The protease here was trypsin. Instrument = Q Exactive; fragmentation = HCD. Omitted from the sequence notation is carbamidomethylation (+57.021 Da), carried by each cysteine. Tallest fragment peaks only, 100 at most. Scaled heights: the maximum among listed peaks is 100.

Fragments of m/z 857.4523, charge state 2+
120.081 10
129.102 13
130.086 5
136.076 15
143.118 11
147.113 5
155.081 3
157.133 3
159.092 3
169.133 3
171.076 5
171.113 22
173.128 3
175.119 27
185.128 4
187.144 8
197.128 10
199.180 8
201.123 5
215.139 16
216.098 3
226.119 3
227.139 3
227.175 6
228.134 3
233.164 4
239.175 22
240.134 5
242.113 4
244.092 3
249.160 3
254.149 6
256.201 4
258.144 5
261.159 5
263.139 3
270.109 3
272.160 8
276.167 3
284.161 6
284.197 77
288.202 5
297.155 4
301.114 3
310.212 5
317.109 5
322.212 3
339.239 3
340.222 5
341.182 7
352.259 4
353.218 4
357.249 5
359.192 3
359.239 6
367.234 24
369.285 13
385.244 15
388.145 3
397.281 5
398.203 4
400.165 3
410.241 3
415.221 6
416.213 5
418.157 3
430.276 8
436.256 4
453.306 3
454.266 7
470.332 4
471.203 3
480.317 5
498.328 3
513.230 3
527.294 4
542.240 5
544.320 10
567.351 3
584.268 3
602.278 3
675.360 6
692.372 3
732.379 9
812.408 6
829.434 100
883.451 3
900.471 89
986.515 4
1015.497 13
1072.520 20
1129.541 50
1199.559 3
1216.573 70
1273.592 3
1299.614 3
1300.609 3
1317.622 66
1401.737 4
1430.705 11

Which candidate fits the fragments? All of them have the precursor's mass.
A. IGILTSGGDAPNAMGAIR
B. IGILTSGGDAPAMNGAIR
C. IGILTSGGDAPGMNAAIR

Which one? C, IGILTSGGDAPGMNAAIR.

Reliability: 0.99
Peak identities: 175.119 is y1; 288.202 is y2; 359.239 is y3; 430.276 is y4; 544.320 is y5; 675.360 is y6; 732.379 is y7; 829.434 is y8; 900.471 is y9; 1015.497 is y10; 1072.520 is y11; 1129.541 is y12; 1216.573 is y13; 1317.622 is y14; 1430.705 is y15; 171.113 is b2; 284.197 is b3; 397.281 is b4; 498.328 is b5; 527.294 is y5-NH3; 812.408 is y8-NH3; 883.451 is y9-NH3; 1299.614 is y14-H2O; 480.317 is b5-H2O; 567.351 is b6-H2O; 143.118 is a2; 256.201 is a3; 369.285 is a4; 470.332 is a5; 155.081 is int(PG); 157.133 is int(AI-CO); 185.128 is int(AI); 187.144 is int(LT-CO); 197.128 is int(LT-H2O); 199.180 is int(IL-CO); 215.139 is int(LT); 226.119 is int(APG); 227.175 is int(IL); 244.092 is int(GDA); 301.114 is int(GGDA); 317.109 is int(SGGD); 359.192 is int(LTSG); 385.244 is int(GILT); 400.165 is int(PGMN); 471.203 is int(PGMNA); 542.240 is int(PGMNAA); 1300.609 is y14-H2O+i